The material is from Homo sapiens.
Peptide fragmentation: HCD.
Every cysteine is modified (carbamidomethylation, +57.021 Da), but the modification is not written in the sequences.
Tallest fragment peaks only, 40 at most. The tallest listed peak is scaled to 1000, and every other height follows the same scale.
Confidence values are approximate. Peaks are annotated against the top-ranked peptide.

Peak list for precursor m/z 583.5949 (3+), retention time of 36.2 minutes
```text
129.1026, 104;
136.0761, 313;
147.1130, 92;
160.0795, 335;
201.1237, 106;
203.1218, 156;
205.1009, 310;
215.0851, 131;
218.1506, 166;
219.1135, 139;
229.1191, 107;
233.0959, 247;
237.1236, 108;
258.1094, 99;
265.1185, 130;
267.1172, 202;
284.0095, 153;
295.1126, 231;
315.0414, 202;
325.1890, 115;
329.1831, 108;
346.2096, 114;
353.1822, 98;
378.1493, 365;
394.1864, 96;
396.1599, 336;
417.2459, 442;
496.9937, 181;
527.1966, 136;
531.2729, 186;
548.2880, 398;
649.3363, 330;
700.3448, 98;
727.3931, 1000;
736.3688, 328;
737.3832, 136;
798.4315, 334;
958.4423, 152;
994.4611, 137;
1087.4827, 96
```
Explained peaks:
147.1130,y1 +K
218.1506,y2 +A
346.2096,y3 +Q
417.2459,y4 +A
548.2880,y5 +M
649.3363,y6 +T
736.3688,y7 +S
994.4611,y11
233.0959,b2 +MT
396.1599,b3 +Y
527.1966,b4 +M
129.1026,y1-H2O
201.1237,y2-NH3
329.1831,y3-NH3
215.0851,b2-H2O
378.1493,b3-H2O
205.1009,a2
229.1191,int. VE
237.1236,int. TY-CO
265.1185,int. TY
267.1172,int. YM-CO
295.1126,int. YM
136.0761,Y immonium
Peptide call: MTYMVEGGGSSTMAQAK - 99%
Modified residues: none
Molecular formula: C71H117N19O26S3
Error: +2.8 ppm
Explained intensity: 58%
Protein: Uroporphyrinogen decarboxylase (UROD, P06132)
Residues: 162-178
Taxon: Homo sapiens
Precursor neutral mass: 1747.763 Da